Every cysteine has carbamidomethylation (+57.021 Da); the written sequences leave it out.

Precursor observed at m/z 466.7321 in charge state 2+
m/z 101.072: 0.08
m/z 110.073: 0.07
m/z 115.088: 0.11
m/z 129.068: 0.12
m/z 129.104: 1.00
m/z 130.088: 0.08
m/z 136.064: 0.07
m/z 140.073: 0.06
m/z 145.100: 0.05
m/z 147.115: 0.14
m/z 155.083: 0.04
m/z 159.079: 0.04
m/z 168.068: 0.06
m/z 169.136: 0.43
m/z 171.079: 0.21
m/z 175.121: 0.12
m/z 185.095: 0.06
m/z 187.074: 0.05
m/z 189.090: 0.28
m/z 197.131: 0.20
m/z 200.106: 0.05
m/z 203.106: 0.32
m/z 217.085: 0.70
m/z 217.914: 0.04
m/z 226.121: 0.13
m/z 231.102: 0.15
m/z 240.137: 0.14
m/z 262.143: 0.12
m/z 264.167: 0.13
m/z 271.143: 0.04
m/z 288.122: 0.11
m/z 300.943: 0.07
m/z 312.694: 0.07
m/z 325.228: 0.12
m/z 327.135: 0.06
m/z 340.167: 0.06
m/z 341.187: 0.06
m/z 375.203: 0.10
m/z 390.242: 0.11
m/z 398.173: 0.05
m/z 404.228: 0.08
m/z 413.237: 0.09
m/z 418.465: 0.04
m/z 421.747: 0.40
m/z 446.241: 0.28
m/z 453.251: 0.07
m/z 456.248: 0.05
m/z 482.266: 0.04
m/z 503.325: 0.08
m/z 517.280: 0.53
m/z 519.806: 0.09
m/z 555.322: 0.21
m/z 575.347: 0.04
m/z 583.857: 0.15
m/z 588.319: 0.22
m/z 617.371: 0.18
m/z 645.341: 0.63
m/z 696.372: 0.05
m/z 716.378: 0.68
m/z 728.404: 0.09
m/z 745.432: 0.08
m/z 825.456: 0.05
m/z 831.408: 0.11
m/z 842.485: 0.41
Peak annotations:
175.121 → y1
375.203 → y3
446.241 → y4
517.280 → y5
588.319 → y6
645.341 → y7
716.378 → y8
831.408 → y9
217.085 → b2
288.122 → b3
327.135 → b4-H2O
398.173 → b5-H2O
189.090 → a2
200.106 → int AGA
271.143 → int AGAA
Proposed sequence: TDAGAAAAER - very strong
Calculated mass: 931.4359 Da
Share of listed intensity explained: 37%
Protein: BMC domain-containing protein (RAK27_04080, A0AAW9K0D6)
Location: 59-68
Measured neutral mass: 931.450 Da
Termini: one end was not made by the enzyme

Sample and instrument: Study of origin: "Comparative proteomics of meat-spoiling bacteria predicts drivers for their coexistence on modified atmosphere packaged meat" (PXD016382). Protease: trypsin. Fragment spectra were generated by HCD and measured on Q Exactive HF-X.